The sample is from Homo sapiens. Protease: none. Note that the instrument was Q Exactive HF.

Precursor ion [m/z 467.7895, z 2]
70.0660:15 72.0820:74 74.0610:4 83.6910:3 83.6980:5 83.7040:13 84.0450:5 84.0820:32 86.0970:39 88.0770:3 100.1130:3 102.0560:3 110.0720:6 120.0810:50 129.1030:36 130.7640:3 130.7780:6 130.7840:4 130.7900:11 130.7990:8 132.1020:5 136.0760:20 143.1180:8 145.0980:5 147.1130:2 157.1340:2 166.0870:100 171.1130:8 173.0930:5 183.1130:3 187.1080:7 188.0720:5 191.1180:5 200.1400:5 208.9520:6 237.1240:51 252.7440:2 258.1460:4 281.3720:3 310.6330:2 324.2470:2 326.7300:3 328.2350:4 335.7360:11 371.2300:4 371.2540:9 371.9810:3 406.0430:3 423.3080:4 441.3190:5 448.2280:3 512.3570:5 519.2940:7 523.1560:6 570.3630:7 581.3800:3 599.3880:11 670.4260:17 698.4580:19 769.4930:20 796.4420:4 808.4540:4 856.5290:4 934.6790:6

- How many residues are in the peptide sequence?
  Residue count: 9.

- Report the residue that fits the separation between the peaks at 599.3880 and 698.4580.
  The gap comes to 99.0700. The residue that fits is valine (V), residue mass 99.0684.

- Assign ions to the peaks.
  y1+ +F: 166.0870
y2+ +A: 237.1240
b2+ +KA: 200.1400
b3+ +K: 328.2350
b4+ +I: 441.3190
b6+ +SA: 599.3880
b7+ +V: 698.4580
b8+ +A: 769.4930
b2-NH3+: 183.1130
b4-H2O+: 423.3080
b6-H2O+: 581.3800
internal AV-CO: 143.1180
internal AV: 171.1130
internal SAV: 258.1460
internal ISAV: 371.2300
imm(V): 72.0820
imm(K-NH3): 84.0820
imm(L/I): 86.0970
imm(F): 120.0810

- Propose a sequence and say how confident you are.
  KAKISAVAF
ID confidence: 99%

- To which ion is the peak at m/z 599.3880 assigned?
  m/z 599.3880 is due to b6+, that is, the first 6 residues (KAKISA), charge 1+.

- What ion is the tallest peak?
  For m/z 166.0870, the assignment is y1+: the last residue (F), charge 1+.

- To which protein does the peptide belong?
  Protein zyg-11 homolog B (ZYG11B, Q9C0D3), residues 90 to 98.

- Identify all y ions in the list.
  y1 and y2.